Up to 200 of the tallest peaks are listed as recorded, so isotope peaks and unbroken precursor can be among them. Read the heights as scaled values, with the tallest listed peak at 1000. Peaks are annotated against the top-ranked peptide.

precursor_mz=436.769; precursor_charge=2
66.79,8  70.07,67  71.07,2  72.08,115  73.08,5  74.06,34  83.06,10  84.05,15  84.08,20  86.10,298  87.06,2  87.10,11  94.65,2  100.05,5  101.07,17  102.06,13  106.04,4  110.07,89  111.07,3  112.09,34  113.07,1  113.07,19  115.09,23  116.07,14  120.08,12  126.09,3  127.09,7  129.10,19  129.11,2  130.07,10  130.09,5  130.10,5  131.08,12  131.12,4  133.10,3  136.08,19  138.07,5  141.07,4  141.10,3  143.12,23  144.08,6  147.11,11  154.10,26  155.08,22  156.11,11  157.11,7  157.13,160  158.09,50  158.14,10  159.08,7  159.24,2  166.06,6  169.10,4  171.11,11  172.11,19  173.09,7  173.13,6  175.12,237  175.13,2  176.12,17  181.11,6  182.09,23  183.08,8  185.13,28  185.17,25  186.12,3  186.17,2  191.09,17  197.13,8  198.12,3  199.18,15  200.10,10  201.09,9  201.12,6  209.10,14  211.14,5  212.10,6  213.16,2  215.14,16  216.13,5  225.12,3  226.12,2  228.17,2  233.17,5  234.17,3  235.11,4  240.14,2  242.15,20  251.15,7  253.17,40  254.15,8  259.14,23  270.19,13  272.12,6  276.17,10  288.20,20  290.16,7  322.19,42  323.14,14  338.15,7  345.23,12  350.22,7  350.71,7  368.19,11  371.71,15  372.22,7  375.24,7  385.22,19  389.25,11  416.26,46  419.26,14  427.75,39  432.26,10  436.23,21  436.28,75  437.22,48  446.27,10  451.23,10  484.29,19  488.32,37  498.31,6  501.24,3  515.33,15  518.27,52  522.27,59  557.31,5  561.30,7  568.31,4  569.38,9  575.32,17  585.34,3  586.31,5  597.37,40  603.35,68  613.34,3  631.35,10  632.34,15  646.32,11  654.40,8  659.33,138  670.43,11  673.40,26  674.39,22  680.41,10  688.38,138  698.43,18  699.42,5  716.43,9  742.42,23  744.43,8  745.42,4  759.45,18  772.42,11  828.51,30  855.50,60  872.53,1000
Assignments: y1 +R 175.12 | y2 +T 276.17 | y3 +L 389.25 | y4 +V 488.32 | y5 +D 603.35 | y6 +R 759.45 | b2 +LR 270.19 | b3 +D 385.22 | b4 +V 484.29 | b5 +L 597.37 | b6 +T 698.43 | y1-H2O 157.11 | y1-NH3 158.09 | y2-NH3 259.14 | y3-NH3 372.22 | y5-H2O 585.34 | y5-NH3 586.31 | y6-NH3 742.42 | y6-NH3++ 371.71 | b2-NH3 253.17 | b3-NH3 368.19 | b6-H2O 680.41 | a5 569.38 | a6 670.43 | parent 872.53 | imm. V 72.08 | imm. T 74.06 | imm. L/I 86.10 | imm. R-NH3 112.09 | imm. V 13C 73.08 | imm. L/I 13C 87.10 | y1 13C 176.12
First choice: LRDVLTR (confidence 0.99)
Monoisotopic mass: 871.5240 Da
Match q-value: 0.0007
Protein's organism: Streptomyces rimosus
Stretches of unproven order: none

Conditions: Sample origin: Streptomyces rimosus subsp. rimosus. The sample: material: cells. Digestion enzyme: trypsin. The instrument was Q Exactive HF. Where isotope peaks gave a fragment's charge, it was converted to its singly charged m/z.